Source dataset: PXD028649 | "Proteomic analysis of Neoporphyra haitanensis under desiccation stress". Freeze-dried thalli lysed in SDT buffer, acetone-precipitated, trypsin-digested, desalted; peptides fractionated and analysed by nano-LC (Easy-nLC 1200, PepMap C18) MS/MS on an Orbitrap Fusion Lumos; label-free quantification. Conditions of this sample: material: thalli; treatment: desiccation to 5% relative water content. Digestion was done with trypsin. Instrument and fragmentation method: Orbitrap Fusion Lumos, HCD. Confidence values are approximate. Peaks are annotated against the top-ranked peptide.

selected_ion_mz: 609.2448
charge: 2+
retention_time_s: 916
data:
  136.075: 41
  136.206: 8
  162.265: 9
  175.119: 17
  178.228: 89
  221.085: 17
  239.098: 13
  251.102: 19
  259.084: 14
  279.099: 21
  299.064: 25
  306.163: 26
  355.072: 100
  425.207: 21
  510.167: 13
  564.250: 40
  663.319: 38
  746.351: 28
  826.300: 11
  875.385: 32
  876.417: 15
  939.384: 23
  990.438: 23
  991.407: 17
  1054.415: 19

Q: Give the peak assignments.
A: 136.075 Imm-Y | 175.119 y1 | 251.102 a2 | 279.099 b2 | 306.163 y2 | 564.250 y4 | 663.319 y5 | 746.351 y6-CH4SO | 939.384 y7 | 1054.415 y8

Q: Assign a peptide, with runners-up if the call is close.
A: YDEM(+15.99)VEEMR
Reliability: confident, 99%